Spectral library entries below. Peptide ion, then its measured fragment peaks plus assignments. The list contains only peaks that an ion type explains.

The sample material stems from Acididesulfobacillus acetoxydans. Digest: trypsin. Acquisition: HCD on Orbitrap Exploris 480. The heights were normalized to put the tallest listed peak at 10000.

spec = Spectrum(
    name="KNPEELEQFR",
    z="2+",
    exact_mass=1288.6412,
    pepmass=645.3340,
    ions={101.108: (734, "a1+"), 175.120: (1061, "y1+"), 226.120: (1444, "b2-NH3+"), 243.147: (1307, "b2+"), 450.247: (506, "y3+"), 515.261: (403, "y8-H2O++"), 524.261: (1804, "y8++"), 579.294: (568, "y4+"), 692.373: (838, "y5+"), 821.418: (1534, "y6+"), 932.456: (407, "y7-H2O+"), 950.465: (837, "y7+"), 1047.517: (10000, "y8+"), 1144.545: (424, "y9-NH3+"), 1161.573: (4819, "y9+")}
)
Reliability: very strong, 99%

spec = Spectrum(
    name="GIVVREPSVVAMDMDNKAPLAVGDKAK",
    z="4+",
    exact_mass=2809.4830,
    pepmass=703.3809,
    ions={104.053: (1304, "imm M"), 129.103: (7122, "y1-H2O+"), 143.119: (5625, "a2+"), 147.113: (2112, "y1+"), 171.114: (2759, "b2+"), 357.215: (8950, "internal-SVVA"), 369.252: (1307, "b4+"), 469.277: (1058, "b9++"), 518.294: (3364, "y5+"), 518.813: (1186, "b10++"), 606.354: (1052, "y12++"), 617.366: (2391, "y6+"), 688.400: (3152, "y7+"), 698.878: (3706, "prec-H2O++++"), 699.122: (1437, "prec-NH3++++"), 729.394: (3377, "y14++"), 786.919: (3599, "y15++"), 838.487: (2777, "b8+"), 852.430: (4359, "y16++"), 880.806: (2397, "y25+++"), 881.144: (5544, "y25+++ isotope"), 887.949: (5122, "y17++"), 898.541: (5679, "y9+"), 937.548: (10000, "b9+"), 956.996: (2733, "b18++"), 969.575: (1954, "y10+"), 1036.618: (2209, "b10+"), 1107.646: (1461, "b11+")}
)
Reliability: very strong, 99%

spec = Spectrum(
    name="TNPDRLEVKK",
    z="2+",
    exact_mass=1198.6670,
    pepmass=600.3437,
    ions={101.108: (279, "imm K"), 129.103: (10000, "y1-H2O+"), 130.087: (2772, "y1-NH3+"), 147.114: (5970, "y1+"), 188.104: (975, "a2+"), 198.089: (415, "b2-H2O+"), 199.072: (654, "b2-NH3+"), 216.099: (4326, "b2+"), 228.172: (745, "internal-VK"), 257.198: (579, "y2-H2O+"), 258.183: (222, "y2-NH3+"), 275.209: (2648, "y2+"), 374.278: (1765, "y3+"), 386.755: (334, "y6++"), 483.794: (723, "y8-H2O++"), 484.288: (852, "y8-NH3++"), 492.798: (5669, "y8++"), 527.296: (319, "b9++"), 541.305: (438, "y9-NH3++"), 549.819: (1223, "y9++"), 584.283: (435, "b5+"), 591.339: (2334, "prec-H2O++"), 591.834: (2689, "prec-NH3++"), 611.318: (687, "internal-PDRLE"), 697.366: (455, "b6+"), 710.388: (1257, "internal-PDRLEV"), 772.508: (1049, "y6+"), 798.414: (670, "a7+"), 809.384: (488, "b7-NH3+"), 826.410: (6879, "b7+"), 887.531: (289, "y7+"), 897.486: (1330, "a8+"), 908.451: (658, "b8-NH3+"), 925.480: (6154, "b8+"), 966.579: (721, "y8-H2O+"), 967.567: (967, "y8-NH3+"), 984.589: (7996, "y8+"), 1036.558: (217, "b9-NH3+"), 1053.576: (7632, "b9+")}
)
Reliability: very strong, 99%